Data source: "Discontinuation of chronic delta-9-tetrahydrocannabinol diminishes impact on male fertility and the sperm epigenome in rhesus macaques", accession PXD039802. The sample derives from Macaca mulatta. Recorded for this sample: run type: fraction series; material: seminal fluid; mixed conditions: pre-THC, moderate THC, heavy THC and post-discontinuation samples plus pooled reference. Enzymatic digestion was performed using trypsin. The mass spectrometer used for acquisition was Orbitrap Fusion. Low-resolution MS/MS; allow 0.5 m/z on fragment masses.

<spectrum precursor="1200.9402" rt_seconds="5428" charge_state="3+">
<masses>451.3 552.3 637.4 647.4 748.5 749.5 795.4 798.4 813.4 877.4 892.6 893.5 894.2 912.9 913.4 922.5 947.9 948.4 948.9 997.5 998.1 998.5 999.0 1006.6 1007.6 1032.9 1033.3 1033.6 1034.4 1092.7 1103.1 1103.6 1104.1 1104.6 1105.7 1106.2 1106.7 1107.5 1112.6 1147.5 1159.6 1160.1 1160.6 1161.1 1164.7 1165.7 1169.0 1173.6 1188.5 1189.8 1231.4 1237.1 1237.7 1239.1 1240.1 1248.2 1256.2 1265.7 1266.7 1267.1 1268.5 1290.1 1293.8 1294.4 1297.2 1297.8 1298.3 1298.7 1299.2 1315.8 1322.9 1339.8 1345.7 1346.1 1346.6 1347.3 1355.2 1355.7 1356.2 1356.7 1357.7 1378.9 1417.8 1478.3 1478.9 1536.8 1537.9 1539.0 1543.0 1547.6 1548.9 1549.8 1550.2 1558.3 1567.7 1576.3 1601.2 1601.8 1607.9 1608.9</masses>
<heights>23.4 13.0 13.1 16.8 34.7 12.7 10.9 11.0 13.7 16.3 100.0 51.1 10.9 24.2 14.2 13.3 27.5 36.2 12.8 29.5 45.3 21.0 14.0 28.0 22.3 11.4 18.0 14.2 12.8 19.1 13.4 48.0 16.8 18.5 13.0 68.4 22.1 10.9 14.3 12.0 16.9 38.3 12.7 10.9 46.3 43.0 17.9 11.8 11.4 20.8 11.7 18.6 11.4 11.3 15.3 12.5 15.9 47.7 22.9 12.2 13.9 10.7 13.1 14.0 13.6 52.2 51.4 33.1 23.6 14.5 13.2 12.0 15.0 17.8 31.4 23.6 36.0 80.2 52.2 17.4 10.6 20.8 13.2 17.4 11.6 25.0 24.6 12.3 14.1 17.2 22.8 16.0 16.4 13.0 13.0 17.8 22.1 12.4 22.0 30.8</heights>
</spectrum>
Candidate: [+304.2071]-VQN[+0.9840]HC[+57.0215]QEPYYQAAVAGTLTGTNPGTWK[+304.2071] (prob. 0.50); alternatively [+304.2071]-VQ[+0.9840]NHC[+57.0215]QEPYYQAAVAGTLTGTNPGTWK[+304.2071] (prob. 0.25); alternatively [+304.2071]-VQNHC[+57.0215]QEPYYQ[+0.9840]AAVAGTLTGTNPGTWK[+304.2071] (prob. 0.10); alternatively [+304.2071]-VQNHC[+57.0215]Q[+0.9840]EPYYQAAVAGTLTGTNPGTWK[+304.2071] (prob. 0.10)
Too few site-determining ions to place the modification firmly.
Observed mass: 3599.799 Da
Peak labels for the first candidate: {"y1": 451.3, "y2": 637.4, "b3": 647.4, "y4": 795.4, "y5": 892.6, "y5 M+1": 893.5, "b13++": 948.4, "b14++": 997.5, "y6": 1006.6, "y6 M+1": 1007.6, "b15++": 1033.3, "y8": 1164.7, "y8 M+1": 1165.7, "a7": 1173.6, "y9": 1265.7, "y9 M+1": 1266.7, "b21++": 1298.3, "b22++": 1355.2, "y10": 1378.9, "y12": 1536.8, "y12 M+1": 1537.9, "y13": 1607.9}